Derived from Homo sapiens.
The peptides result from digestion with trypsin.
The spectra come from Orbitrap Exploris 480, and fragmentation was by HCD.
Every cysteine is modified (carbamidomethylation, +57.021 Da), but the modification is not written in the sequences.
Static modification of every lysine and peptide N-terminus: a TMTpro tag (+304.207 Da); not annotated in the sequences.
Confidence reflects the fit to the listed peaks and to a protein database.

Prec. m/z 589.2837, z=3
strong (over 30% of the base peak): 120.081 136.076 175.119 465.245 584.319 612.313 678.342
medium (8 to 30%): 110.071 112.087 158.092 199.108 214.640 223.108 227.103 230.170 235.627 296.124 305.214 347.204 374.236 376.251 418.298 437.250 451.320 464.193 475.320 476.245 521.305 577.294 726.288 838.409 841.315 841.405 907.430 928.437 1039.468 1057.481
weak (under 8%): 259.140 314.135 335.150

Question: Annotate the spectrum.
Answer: 112.087 immonium R-NH3; 120.081 immonium F; 136.076 immonium Y; 158.092 y1-NH3; 175.119 y1; 199.108 int. PE-CO; 227.103 int. PE; 259.140 y2-NH3; 296.124 int. PES-H2O; 305.214 intact tag; 314.135 int. PES; 347.204 y3; 437.250 a1; 465.245 b1; 476.245 y4; 577.294 y5; 584.319 a2; 612.313 b2; 678.342 y6; 838.409 b4; 841.405 y7; 907.430 b5-H2O; 928.437 y8; 1039.468 y9-H2O; 1057.481 y9

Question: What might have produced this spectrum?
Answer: CFPESYTTEATR
Est. probability: 0.99
Close rivals: -

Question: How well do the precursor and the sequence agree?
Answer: Using the theoretical m/z of 589.2844, one obtains an error of -1.2 ppm.